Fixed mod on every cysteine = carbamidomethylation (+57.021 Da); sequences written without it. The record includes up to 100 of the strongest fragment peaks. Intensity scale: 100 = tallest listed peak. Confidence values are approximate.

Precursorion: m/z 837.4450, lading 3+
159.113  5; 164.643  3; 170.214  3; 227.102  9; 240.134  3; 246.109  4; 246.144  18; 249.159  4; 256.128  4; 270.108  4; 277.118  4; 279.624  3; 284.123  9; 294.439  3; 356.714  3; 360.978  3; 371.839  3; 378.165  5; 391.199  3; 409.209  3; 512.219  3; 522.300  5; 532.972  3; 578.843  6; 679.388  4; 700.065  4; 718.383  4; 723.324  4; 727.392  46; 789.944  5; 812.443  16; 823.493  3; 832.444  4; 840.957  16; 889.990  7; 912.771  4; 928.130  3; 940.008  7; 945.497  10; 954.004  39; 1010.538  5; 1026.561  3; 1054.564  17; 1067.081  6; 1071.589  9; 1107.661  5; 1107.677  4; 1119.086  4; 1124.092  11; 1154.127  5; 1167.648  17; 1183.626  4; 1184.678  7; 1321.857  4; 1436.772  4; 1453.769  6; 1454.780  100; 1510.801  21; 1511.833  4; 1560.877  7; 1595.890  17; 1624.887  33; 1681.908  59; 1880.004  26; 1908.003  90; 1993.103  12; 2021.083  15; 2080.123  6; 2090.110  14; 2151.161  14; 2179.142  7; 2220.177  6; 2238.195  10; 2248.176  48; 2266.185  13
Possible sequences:
1. SSGDVRRVTLIPGDGIGPEISASVQ [strong]
Modifications: none
Monoisotopic mass: 2509.3136 Da
Precursor mass error: -0.2 ppm
Protein: Probable isocitrate dehydrogenase [NAD] subunit alpha, mitochondrial (idha-1, Q93714)
Residues: 20-44
Taxon: Caenorhabditis elegans
Precursor neutral mass: 2509.313 Da
Order not shown by the fragments: S1-L10, P12-D14, P18-E19, S21-S23, V24-Q25
Ion assignments: 246.144 = y2, 1071.589 = b10, 1184.678 = b11, 1453.769 = b14, 727.392 = b14^2, 1510.801 = b15, 812.443 = b16^2, 840.957 = b17^2, 954.004 = b19^2, 1010.538 = b20^2, 1054.564 = b10-NH3, 1167.648 = b11-NH3, 718.383 = b14-H2O^2, 832.444 = b17-NH3^2, 945.497 = b19-NH3^2, 2090.110 = b21-NH3, 2248.176 = b23-NH3, 1124.092 = b23-H2O^2, 246.109 = internal-SAS, 270.108 = internal-PGD, 284.123 = internal-GPE

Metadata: Taxonomy: Caenorhabditis elegans. The sample: strain: syp-4::ha(ie29); gfp::cosa-1(meIs8); genotype: HA-tagged SYP-4, GFP-tagged COSA-1; material: meiotic nuclei from germline; time: young adult (48 hours after L1); medium: peptone-enriched nematode growth medium with E. coli OP50; treatment: bait: anti-HA antibody (SYP-4::HA); extract: anti-HA immunoprecipitation, in-gel digestion. Digested with chymotrypsin.